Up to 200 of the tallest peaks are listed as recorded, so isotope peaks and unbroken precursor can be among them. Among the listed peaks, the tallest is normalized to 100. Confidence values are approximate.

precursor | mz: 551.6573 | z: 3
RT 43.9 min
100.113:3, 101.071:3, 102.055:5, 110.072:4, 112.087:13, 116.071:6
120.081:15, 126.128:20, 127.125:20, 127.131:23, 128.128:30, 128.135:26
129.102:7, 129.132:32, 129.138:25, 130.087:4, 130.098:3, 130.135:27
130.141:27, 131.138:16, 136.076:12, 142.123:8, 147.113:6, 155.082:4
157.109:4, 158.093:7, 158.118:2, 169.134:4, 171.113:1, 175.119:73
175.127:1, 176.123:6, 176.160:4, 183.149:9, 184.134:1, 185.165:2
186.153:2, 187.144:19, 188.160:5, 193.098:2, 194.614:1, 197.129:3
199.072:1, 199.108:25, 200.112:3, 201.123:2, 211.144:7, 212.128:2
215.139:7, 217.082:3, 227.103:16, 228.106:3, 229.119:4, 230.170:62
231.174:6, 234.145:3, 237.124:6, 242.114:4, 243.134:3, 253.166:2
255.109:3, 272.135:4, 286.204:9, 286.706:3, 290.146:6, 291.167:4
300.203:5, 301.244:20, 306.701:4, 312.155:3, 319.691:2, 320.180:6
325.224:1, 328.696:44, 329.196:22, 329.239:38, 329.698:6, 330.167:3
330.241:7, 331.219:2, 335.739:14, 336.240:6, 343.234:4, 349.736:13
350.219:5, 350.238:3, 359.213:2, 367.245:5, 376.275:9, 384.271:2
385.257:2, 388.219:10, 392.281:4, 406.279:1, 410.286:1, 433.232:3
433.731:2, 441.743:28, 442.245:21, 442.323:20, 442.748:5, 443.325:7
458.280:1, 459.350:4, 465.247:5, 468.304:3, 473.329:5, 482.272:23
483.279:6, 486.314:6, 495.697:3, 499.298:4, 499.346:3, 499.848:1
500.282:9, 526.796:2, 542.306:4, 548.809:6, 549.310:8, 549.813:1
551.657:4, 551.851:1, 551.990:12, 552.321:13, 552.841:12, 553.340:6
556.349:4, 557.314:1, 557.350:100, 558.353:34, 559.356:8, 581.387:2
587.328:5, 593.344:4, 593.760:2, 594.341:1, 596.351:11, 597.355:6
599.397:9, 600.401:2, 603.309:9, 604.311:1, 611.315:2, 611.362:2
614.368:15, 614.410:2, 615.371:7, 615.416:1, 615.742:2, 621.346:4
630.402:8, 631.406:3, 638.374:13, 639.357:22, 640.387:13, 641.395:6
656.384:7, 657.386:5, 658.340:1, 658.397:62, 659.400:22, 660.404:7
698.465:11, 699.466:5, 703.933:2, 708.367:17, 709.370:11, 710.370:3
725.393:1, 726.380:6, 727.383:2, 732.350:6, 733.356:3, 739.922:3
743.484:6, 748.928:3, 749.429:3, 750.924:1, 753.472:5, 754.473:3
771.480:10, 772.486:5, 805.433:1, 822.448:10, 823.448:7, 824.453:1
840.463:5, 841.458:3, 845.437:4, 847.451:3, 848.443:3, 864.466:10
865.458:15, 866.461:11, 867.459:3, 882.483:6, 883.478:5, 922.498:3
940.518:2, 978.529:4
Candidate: [+229.1629]-VIDTIPEPLRDR, probability 99%
Modifications: a TMT 6/10/11-plex tag on the N-terminus | Explained intensity: 71% | Termini: one end was not made by the enzyme | Residues the ladder does not order: P6-E7, P8-R10
Explained peaks: 557.350 b3; 175.119 y1; 230.170 whole tag; 658.397 b4; 328.696 y5^2+; 329.239 b1; 558.353 b3 iso1; 129.132 reporter ion; 128.128 reporter ion; 441.743 y7^2+; 130.141 reporter ion; 130.135 reporter ion; 128.135 reporter ion; 129.138 reporter ion; 199.108 int. PE-28; 482.272 int. PLRD; 127.131 reporter ion; 659.400 b4 iso1; 329.196 y5^2+ iso1; 639.357 y5-17; 442.245 y11^3+; 442.323 b2; 301.244 a1; 126.128 reporter ion; 127.125 reporter ion; 187.144 int. TI-28; 708.367 int. PEPLRD; 131.138 reporter ion; 227.103 int. PE; 865.458 y7-17; 640.387 b4-18; 112.087 immonium R-17; 638.374 y5-18; 709.370 int. PEPLRD iso1; 866.461 y7-17 iso1; 864.466 y7-18; 771.480 b5; 183.149 int. IP-28; 630.402 a4; 559.356 b3 iso2; 656.384 y5; 211.144 int. IP; 215.139 int. TI; 660.404 b4 iso2; 158.093 y1-17; 330.241 b1 iso1; 443.325 b2 iso1; 320.180 y5-17^2+; 641.395 b4-18 iso1; 329.698 y5^2+ iso2; 743.484 a5; 176.123 y1 iso1; 548.809 y9^2+; 231.174 whole tag iso1; 882.483 y7; 483.279 int. PLRD iso1; 290.146 y2; 367.245 int. PLR; 102.055 immonium E; 772.486 b5 iso1; 657.386 y5 iso1; 753.472 b5-18; 551.657 p^3+; 593.344 int. PEPLR; 229.119 int. ID; 272.135 y2-18; 542.306 y4-17; 978.529 y8-17; 157.109 y1-18; 867.459 y7-17 iso2; 200.112 int. PE-28 iso1; 739.922 b11^2+; 330.167 int. IDT; 631.406 a4 iso1; 433.232 y7-17^2+; 228.106 int. PE iso1; 312.155 int. IDT-18; 197.129 int. TI-18; 754.473 b5-18 iso1; 710.370 int. PEPLRD iso2; 217.082 int. DT; 433.731 y7-17^2+ iso1; 319.691 y5-18^2+; 201.123 int. ID-28; 199.072 int. DT-18

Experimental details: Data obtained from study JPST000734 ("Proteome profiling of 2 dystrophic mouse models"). The sample was obtained from Mus musculus. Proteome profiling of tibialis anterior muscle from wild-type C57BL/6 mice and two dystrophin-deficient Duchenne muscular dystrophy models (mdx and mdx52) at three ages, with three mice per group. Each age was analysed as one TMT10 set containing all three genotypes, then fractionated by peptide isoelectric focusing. Sample details: strain: C57BL/6 background; material: tibialis anterior muscle; health: mixed: healthy and Duchenne muscular dystrophy models; multiplexed genotypes: wild type, mdx, mdx52 (3 mice each); fraction: IEF fraction 48. Enzyme: trypsin. The fragmentation method was HCD, and the measurements were made on Q Exactive.